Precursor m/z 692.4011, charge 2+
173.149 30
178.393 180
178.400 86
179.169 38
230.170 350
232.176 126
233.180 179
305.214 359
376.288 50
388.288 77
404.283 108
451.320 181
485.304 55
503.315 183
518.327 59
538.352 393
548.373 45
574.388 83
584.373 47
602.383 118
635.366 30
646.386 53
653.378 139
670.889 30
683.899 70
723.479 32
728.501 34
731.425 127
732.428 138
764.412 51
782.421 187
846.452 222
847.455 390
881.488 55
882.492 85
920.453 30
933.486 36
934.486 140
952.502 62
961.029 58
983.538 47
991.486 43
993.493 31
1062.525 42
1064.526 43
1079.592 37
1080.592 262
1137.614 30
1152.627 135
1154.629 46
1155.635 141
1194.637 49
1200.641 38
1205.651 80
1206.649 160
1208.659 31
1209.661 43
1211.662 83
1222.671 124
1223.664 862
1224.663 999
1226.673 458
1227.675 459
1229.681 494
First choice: (tmtpro)-PTVEDSK(tmtpro), almost certain, 99%
Modified residues: a TMTpro tag on the N-terminus and a TMTpro tag on K7; Molecular formula: C48[13C]14H104N10[15N]4O20; Error: -1.9 ppm; Matched intensity: 24%; Bond coverage: 5 of 6; Source protein: Peroxiredoxin TSA1 (TSA1, P34760); Protein positions: 182-188; Protein's organism: Saccharomyces cerevisiae; Precursor neutral mass: 1382.788 Da
Fragment ions:
305.214: whole tag
451.320: y1
485.304: b2-H2O
503.315: b2
538.352: y2
574.388: a3
584.373: b3-H2O
602.383: b3
635.366: y3-H2O
653.378: y3
731.425: b4
764.412: y4-H2O
782.421: y4
846.452: b5
881.488: y5
933.486: b6

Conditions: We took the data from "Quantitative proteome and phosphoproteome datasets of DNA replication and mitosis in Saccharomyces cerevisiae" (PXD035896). Species: Saccharomyces cerevisiae. Cells harvested by centrifugation, rinsed with 20% TCA, digested, TMT-labelled and multiplexed; proteome and phosphopeptide-enriched fractions analysed on Orbitrap Fusion Lumos and Orbitrap Eclipse. Sample details: strain: W303; material: cells; genotype: wild type; medium: YEPD (yeast extract, peptone, glucose); method: TMT isobaric labelling. Digestion enzyme: trypsin. These are HCD spectra.